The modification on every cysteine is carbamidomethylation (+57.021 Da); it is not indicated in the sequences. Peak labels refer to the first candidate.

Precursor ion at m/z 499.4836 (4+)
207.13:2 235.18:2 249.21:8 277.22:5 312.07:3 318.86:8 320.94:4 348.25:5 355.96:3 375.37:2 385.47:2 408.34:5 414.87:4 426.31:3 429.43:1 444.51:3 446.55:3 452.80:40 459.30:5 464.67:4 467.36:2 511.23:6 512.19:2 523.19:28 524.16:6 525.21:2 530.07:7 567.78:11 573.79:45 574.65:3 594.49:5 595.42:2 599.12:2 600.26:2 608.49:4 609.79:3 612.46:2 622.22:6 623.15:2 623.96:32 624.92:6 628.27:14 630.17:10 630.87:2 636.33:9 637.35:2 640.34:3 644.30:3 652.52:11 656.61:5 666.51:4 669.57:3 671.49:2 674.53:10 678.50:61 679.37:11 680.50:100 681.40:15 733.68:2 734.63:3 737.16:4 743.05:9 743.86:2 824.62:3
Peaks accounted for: 249.21 (a2), 318.86 (y5^2+), 348.25 (b3), 408.34 (y3), 511.23 (b4), 512.19 (b4 13C), 523.19 (y4), 524.16 (y4 13C), 594.49 (y10^2+), 623.96 (b11^2+), 630.17 (y11^2+), 636.33 (y5), 637.35 (y5 13C), 640.34 (b5), 678.50 (y12^2+), 680.50 (b12^2+), 743.05 (y13^2+)
Suggested sequence: LYAYEPADTALLLDNM[+15.9949]K + a calcium ion in place of two protons (+37.947 Da) (site open) (high, 90%)
Source protein: Anterior gradient protein 2 homolog (AGR2, O95994); Measured neutral mass: 1993.905 Da

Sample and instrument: Biological source: Homo sapiens. Recorded for this sample: strain: T47D; material: cell lysate pull-down eluate; medium: DMEM high glucose with 10% fetal bovine serum. The proteins were cleaved with trypsin. Measured on LTQ Orbitrap Velos (CID). Fragment masses are of low resolution, good to about 0.5 m/z.